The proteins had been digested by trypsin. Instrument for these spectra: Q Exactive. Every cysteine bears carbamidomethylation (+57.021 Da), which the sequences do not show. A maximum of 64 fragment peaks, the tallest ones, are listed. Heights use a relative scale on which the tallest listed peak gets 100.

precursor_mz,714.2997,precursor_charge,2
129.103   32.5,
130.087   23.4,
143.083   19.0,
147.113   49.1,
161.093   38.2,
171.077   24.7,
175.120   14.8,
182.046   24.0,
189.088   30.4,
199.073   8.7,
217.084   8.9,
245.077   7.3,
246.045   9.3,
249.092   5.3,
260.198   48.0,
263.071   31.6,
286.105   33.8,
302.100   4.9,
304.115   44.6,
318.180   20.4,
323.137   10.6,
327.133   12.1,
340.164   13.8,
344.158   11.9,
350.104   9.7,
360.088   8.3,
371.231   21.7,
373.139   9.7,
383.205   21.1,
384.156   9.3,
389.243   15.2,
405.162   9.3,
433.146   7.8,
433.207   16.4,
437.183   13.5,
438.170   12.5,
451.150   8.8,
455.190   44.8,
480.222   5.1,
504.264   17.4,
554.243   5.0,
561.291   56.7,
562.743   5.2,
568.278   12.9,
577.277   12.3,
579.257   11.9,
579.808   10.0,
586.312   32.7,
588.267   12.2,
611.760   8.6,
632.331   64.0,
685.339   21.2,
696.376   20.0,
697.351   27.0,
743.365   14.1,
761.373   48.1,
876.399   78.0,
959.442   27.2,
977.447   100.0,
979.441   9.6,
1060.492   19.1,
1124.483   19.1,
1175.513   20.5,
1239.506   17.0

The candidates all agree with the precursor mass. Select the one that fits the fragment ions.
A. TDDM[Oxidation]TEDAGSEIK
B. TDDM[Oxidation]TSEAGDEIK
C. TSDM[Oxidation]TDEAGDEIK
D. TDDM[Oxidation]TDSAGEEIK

TSDM[Oxidation]TDEAGDEIK, labeled C. Match counts for b and y ions: 4 for A, 8 for B, 15 for C and 4 for D.

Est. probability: 0.99
Labelled peaks: y(9) (977.45); y(8) (876.40); y(6) (632.33); y(5) (561.29); y(1) (147.11); y(7) (761.37); y(2) (260.20); b(3) (304.12); a(2) (161.09); b(3)-H2O (286.11); y(1)-H2O (129.10); internal DM[Oxidation] (263.07); b(2) (189.09); y(9)-H2O (959.44); b(2)-H2O (171.08); y(1)-NH3 (130.09); y(3)-H2O (371.23); y(11)-CH4SO (1175.51); y(10) (1124.48); y(4) (504.26); y(11) (1239.51); y(3) (389.24); y(7)-H2O (743.37); internal DEAG (373.14); internal SDM[Oxidation] (350.10); internal TD (217.08); b(4) (451.15); internal TD-H2O (199.07); b(4)-H2O (433.15); internal DE (245.08); internal M[Oxidation]T (249.09); y(10)^2 (562.74); y(9)-H2O^2 (480.22); internal GDE (302.10)